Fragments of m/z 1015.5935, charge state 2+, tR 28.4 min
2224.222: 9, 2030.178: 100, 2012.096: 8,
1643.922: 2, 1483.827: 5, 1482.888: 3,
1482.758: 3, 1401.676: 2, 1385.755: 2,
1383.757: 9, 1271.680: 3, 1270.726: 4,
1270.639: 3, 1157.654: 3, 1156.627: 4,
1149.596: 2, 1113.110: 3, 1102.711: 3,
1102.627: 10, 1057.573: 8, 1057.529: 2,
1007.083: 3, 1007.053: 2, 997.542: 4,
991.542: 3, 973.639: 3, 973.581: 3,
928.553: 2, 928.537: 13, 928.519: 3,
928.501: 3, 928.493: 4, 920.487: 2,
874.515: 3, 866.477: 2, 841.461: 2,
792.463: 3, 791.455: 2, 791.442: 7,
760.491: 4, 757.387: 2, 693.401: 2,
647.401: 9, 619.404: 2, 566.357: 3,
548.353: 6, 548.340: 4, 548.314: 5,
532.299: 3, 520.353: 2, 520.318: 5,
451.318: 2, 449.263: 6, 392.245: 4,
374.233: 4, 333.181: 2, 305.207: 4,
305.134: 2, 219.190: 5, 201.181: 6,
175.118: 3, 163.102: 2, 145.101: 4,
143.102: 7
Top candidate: (itraq8)-SGVVLNVEPGATVLGGTR (prob. 99%)
Mass error: +12.3 ppm
Share of listed intensity explained: 23%
Bonds covered: 9 of 17
Precursor neutral mass: 2029.172 Da
Order not shown by the fragments: P9-T17
Peak annotations: 1102.627 = b8; 1383.757 = y14; 647.401 = b4; 1057.573 = y11; 449.263 = b2; 392.245 = b1; 1156.627 = y12; 760.491 = b5; 548.340 = b3; 928.519 = y10; 1007.083 = precursor-NH3++; 874.515 = b6; 973.581 = b7; 175.118 = y1; 619.404 = a4; 791.455 = y16++

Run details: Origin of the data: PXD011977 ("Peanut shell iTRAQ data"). The sample is from Arachis hypogaea. Recorded for this sample: run type: fraction series; material: shell; extract: high-pH reversed-phase peptide fraction; itraq channels: mixed treatment conditions. The digesting enzyme was trypsin. Acquisition instrument: TripleTOF 5600.